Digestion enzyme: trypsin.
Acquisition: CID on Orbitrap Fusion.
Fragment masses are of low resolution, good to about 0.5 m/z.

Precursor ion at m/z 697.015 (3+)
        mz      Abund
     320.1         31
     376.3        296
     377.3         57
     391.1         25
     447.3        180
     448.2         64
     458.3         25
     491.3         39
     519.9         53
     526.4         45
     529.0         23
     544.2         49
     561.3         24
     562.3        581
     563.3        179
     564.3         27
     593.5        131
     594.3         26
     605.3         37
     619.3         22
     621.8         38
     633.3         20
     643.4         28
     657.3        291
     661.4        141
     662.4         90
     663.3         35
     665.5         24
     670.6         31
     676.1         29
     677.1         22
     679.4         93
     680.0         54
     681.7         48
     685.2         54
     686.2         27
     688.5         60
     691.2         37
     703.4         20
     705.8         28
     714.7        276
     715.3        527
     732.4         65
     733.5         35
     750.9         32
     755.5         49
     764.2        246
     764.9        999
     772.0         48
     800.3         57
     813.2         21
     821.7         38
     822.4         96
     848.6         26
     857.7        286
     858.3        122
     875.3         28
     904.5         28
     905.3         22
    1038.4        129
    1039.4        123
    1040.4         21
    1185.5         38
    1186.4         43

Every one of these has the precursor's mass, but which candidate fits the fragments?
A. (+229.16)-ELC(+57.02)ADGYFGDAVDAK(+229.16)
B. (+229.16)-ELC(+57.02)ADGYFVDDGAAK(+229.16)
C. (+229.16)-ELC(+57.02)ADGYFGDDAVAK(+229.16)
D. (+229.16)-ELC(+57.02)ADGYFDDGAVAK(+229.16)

(+229.16)-ELC(+57.02)ADGYFGDAVDAK(+229.16), option A.

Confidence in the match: confident
Identified fragments: 376.3 y1; 447.3 y2; 562.3 y3; 661.4 y4; 732.4 y5; 904.5 y7; 526.4 y8 2+; 703.4 b4; 875.3 b6; 1038.4 b7; 1185.5 b8; 593.5 b8 2+; 621.8 b9 2+; 679.4 b10 2+; 714.7 b11 2+; 764.2 b12 2+; 643.4 y4-H2O; 858.3 b6-NH3; 857.7 b14 2+ or y14-NH3 2+; 377.3 y1 isotope; 448.2 y2 isotope; 563.3 y3 isotope; 733.5 y5 isotope